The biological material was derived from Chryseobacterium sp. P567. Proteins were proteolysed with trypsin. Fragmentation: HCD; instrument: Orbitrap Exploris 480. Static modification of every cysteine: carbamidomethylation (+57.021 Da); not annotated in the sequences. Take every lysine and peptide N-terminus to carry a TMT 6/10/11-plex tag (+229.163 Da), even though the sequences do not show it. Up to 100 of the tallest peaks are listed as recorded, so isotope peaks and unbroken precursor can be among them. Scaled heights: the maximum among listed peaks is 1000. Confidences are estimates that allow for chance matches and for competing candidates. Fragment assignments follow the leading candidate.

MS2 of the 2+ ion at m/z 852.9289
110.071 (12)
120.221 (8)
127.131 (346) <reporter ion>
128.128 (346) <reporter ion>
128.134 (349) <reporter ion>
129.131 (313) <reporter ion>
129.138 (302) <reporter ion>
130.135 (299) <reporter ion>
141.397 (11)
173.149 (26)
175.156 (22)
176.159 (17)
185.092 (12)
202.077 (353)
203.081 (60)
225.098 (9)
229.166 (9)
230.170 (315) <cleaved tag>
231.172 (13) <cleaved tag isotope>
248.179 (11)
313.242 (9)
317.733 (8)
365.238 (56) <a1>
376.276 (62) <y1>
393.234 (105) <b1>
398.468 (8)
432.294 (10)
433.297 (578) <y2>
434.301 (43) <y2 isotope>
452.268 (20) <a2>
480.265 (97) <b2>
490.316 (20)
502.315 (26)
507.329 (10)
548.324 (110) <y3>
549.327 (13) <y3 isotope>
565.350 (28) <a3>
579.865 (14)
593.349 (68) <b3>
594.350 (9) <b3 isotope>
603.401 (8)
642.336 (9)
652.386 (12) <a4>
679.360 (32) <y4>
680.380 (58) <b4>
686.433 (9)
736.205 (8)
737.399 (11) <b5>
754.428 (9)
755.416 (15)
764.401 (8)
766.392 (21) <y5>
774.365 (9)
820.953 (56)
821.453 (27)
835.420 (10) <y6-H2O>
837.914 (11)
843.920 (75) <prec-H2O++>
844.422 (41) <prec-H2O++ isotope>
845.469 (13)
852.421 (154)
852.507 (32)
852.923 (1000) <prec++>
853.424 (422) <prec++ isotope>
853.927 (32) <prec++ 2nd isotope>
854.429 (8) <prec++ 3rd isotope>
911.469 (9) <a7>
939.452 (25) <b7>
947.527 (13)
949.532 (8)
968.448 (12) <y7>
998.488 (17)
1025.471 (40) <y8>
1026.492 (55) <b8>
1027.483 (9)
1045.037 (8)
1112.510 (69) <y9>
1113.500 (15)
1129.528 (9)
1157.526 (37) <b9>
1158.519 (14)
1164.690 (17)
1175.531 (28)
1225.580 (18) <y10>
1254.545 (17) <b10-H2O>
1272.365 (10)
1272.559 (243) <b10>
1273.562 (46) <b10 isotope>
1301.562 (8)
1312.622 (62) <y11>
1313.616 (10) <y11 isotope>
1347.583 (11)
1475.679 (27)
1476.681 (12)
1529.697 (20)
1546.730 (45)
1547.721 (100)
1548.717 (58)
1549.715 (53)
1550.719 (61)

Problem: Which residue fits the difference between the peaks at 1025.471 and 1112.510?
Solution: A residue mass of 87.032, that of serine (S), matches the observed gap of 87.039.

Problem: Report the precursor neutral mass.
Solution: Evaluating 2 × (m/z − 1.00728) gives 1703.843 Da.

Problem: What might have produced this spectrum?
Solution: YSLSGDSSMN(deam)GK
Posterior probability: 0.99

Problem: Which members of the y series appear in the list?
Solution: y1, y2, y3, y4, y5, y7, y8, y9, y10 and y11.

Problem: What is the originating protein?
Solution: TerD family protein (EU348_05440, A0A411DJW9, Chryseobacterium indologenes), residues 173 to 184.